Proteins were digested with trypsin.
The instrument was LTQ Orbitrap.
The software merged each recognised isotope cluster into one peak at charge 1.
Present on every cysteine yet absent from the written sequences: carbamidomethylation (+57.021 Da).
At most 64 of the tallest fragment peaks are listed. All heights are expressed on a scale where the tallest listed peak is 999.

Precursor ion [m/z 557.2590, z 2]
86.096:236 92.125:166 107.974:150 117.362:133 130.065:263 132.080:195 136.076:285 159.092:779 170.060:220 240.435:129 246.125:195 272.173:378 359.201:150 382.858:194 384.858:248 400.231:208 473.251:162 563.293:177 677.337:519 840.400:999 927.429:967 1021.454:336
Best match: WSYNYQPR [high]
Modifications: none | Calculated mass: 1112.5039 Da | Error: -0.4 ppm | Cleavages seen: 6 of 7 | From protein: Oligopeptide/dipeptide ABC transporter, periplasmic peptide-binding protein, putative (TDE_0985, Q73P15) | Precursor neutral mass: 1112.503 Da | Order taken from the database: P7-R8
Interpreted peaks: immonium Y at 136.076 | immonium W at 159.092 | a2 at 246.125 | y2 at 272.173 | y3 at 400.231 | y4 at 563.293 | y5 at 677.337 | y6 at 840.400 | y7 at 927.429